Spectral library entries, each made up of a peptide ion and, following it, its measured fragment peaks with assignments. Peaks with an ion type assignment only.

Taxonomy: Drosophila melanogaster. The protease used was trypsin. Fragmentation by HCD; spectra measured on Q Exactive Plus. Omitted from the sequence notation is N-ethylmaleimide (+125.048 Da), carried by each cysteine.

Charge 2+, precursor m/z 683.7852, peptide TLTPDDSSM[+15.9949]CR
[175.119,13%] <y1>
[187.144,85%] <a2>
[215.139,100%] <b2>
[316.187,34%] <b3>
[494.196,10%] <y8-CH4SO++>
[526.195,92%] <y8++>
[544.720,8%] <y9-CH4SO++>
[567.714,20%] <y9-H2O++>
[576.719,57%] <y9++>
[674.780,14%] <parent-H2O++>
[724.276,12%] <y5>
[839.303,17%] <y6>
[954.329,16%] <y7>
[987.381,29%] <y8-CH4SO>
[1051.382,87%] <y8>
[1088.433,8%] <y9-CH4SO>
[1152.431,22%] <y9>
Est. probability: 99%

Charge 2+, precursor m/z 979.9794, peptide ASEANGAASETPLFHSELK
[147.113,26%] <y1>
[260.197,23%] <y2>
[270.109,30%] <b3-H2O>
[288.119,22%] <b3>
[359.157,14%] <b4>
[476.273,34%] <y4>
[512.209,10%] <b6-H2O>
[513.195,26%] <b6-NH3>
[530.222,17%] <b6>
[583.247,21%] <b7-H2O>
[584.233,22%] <b7-NH3>
[601.257,17%] <b7>
[613.332,38%] <y5>
[654.286,15%] <b8-H2O>
[655.273,15%] <b8-NH3>
[743.884,15%] <y14++>
[760.401,42%] <y6>
[800.902,21%] <y15++>
[836.417,25%] <y16++>
[892.436,12%] <y17-NH3++>
[900.943,16%] <y17++>
[970.539,85%] <y8>
[970.971,60%] <parent-H2O++>
[971.464,91%] <parent-NH3++>
[989.415,10%] <b11>
[1071.583,50%] <y9>
[1200.629,26%] <y10>
[1287.657,91%] <y11>
[1358.699,100%] <y12>
[1429.733,30%] <y13>
[1486.762,52%] <y14>
[1600.800,28%] <y15>
[1699.760,13%] <b17>
Est. probability: 99%